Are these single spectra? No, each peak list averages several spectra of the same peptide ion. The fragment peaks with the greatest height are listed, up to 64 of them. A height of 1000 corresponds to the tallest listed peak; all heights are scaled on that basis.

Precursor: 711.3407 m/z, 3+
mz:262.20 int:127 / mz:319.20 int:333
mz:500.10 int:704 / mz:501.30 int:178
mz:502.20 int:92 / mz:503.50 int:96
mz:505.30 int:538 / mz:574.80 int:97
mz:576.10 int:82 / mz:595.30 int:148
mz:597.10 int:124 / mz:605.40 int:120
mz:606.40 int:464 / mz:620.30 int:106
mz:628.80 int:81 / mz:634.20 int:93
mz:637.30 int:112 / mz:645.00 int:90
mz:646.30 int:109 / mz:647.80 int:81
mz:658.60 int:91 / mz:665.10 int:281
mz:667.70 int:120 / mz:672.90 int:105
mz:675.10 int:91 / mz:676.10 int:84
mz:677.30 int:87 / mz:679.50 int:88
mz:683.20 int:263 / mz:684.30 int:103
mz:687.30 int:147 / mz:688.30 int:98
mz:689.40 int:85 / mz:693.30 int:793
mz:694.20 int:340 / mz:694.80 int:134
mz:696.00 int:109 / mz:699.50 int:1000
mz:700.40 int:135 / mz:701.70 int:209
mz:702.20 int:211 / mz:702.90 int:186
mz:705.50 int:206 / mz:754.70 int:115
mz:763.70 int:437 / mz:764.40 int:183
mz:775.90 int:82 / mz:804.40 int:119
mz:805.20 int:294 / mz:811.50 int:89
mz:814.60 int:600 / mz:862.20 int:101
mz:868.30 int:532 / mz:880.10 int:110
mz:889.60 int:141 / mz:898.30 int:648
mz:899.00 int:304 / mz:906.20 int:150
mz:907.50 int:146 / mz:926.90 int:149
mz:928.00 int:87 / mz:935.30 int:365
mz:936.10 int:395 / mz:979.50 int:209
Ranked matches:
1. GDSGGPLVCGDAVEAVVTWGSR (fairly high)
Mods: none
Calculated mass: 2131.0004 Da
Matched intensity: 27%
Cleavages seen: 7 of 21
Source protein: Complement factor D (Cfd, P32038)
Stretches of unproven order: G1-G5, P6-A15
Explained peaks: y2 at 262.20; y3 at 319.20; y4 at 505.30; y5 at 606.40; b15²⁺ or y13-H2O²⁺ at 665.10; b17²⁺ at 763.70; y7 at 804.40; b18²⁺ at 814.60; y17²⁺ at 880.10; b19²⁺ at 907.50; b20²⁺ at 936.10; b21²⁺ at 979.50

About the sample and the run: The sample was sourced from Rattus norvegicus. The fragmentation method was CID. Fragment masses are of low resolution, good to about 0.5 m/z.